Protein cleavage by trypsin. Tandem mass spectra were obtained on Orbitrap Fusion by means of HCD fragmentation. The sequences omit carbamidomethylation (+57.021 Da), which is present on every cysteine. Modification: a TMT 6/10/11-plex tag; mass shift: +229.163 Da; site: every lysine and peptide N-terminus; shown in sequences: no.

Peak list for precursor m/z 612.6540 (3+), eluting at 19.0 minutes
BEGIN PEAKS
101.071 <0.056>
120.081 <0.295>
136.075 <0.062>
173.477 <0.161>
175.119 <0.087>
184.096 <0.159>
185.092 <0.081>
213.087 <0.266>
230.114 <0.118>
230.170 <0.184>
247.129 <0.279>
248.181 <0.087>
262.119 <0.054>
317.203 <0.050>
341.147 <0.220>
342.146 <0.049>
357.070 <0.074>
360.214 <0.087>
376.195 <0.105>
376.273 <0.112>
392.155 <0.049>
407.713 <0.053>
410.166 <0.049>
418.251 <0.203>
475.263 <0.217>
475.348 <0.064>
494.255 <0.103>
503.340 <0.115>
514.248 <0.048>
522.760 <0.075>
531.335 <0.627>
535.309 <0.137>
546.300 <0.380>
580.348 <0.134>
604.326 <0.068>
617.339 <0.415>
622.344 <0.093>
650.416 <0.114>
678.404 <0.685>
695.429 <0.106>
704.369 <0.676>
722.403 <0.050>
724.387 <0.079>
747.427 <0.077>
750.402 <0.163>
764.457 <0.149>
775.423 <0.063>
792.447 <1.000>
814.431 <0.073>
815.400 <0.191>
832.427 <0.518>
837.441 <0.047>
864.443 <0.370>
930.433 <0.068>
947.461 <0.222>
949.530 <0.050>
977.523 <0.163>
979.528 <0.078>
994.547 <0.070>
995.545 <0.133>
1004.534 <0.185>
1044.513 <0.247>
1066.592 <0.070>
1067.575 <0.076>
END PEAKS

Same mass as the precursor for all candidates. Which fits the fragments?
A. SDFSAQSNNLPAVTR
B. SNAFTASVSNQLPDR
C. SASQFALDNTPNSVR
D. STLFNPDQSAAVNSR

Answer: D
Matched b and y ion counts: 2 for A, 3 for B, 4 for C and 16 for D.

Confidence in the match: 99%
Explained peaks: 175.12 y1 | 376.20 y3 | 475.26 y4 | 546.30 y5 | 617.34 y6 | 704.37 y7 | 832.43 y8 | 947.46 y9 | 1044.51 y10 | 522.76 y10++ | 317.20 b1 | 418.25 b2 | 531.34 b3 | 678.40 b4 | 792.45 b5 | 1004.53 b7 | 815.40 y8-NH3 | 407.71 y8-H2O++ | 930.43 y9-NH3 | 514.25 y10-NH3++ | 775.42 b5-NH3 | 503.34 a3 | 764.46 a5 | 185.09 int. PD-CO | 213.09 int. PD | 230.11 int. SAA | 262.12 int. FN | 341.15 int. PDQ | 101.07 imm Q | 120.08 imm F | 230.17 whole tag